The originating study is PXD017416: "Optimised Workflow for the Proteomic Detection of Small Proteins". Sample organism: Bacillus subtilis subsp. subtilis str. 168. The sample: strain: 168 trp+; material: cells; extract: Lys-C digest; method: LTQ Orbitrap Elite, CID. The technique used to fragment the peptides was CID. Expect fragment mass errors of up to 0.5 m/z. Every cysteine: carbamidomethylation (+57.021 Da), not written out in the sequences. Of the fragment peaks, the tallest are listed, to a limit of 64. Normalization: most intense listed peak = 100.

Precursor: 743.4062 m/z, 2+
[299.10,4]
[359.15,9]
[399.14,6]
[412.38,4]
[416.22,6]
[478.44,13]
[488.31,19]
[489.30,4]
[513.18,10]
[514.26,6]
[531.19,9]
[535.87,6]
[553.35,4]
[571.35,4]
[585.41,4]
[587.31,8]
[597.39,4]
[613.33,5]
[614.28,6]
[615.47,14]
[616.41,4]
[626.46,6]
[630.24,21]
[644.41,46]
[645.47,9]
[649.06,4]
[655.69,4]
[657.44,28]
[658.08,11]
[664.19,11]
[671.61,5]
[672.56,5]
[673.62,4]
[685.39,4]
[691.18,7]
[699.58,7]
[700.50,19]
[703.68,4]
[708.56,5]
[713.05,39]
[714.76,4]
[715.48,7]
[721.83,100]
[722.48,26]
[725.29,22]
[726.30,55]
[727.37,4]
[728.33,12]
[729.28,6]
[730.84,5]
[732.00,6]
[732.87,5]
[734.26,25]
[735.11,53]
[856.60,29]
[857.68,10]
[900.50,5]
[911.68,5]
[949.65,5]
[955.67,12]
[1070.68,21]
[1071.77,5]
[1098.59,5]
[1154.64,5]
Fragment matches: 488.31 = y4, 587.31 = y5, 644.41 = y6, 856.60 = y8, 955.67 = y9, 478.44 = y9++, 1070.68 = y10, 535.87 = y10++, 585.41 = y11++, 657.44 = y13++, 416.22 = b4, 531.19 = b5, 630.24 = b6, 1154.64 = b11, 626.46 = y6-H2O, 299.10 = b3-H2O, 513.18 = b5-H2O, 725.29 = b7-H2O, 734.26 = parent-H2O++, 489.30 = y4 isotope, 645.47 = y6 isotope, 857.68 = y8 isotope, 1071.77 = y10 isotope
Proposed peptides: {"[Carbamyl]-ESGVDVIVGVRQGK": 0.85}
PTMs: carbamylation on the N-terminus | Molecular formula: C62H108N20O22 | Monoisotopic mass: 1484.7947 Da | Precursor error: +2.1 ppm | Intensity explained: 39% | Bonds covered: 9 of 13 | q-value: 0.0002 | Protein match: Ketol-acid reductoisomerase (NADP(+)) (ilvC, P37253) | Location: 38-51 | Order not shown by the fragments: S2-G3, I7-V8, Q12-K14